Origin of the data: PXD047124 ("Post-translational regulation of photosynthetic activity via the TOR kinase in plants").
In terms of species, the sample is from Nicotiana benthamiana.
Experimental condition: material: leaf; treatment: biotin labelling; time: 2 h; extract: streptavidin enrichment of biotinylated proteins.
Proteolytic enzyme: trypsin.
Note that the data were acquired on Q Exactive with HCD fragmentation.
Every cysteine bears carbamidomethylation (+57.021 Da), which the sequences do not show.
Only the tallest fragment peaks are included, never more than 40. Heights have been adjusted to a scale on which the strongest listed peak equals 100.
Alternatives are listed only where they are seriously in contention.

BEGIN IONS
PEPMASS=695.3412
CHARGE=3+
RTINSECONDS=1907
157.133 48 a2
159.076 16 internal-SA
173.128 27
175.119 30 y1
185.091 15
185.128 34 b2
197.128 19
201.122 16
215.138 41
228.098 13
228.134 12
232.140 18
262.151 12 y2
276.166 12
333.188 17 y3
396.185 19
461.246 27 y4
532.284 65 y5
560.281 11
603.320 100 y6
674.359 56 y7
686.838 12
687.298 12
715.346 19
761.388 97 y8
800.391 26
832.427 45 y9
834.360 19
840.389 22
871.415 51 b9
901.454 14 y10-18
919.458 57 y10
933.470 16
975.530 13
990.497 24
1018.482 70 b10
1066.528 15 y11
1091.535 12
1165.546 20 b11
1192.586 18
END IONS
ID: ALAGDKDEAFFSASAAAQASR - 0.90
Molecular formula: C89H138N26O32; Precursor mass error: +2.3 ppm; Matched intensity: 66%; Precursor neutral mass: 2083.002 Da; Residues whose order the peaks leave open: A1-L2, A3-A9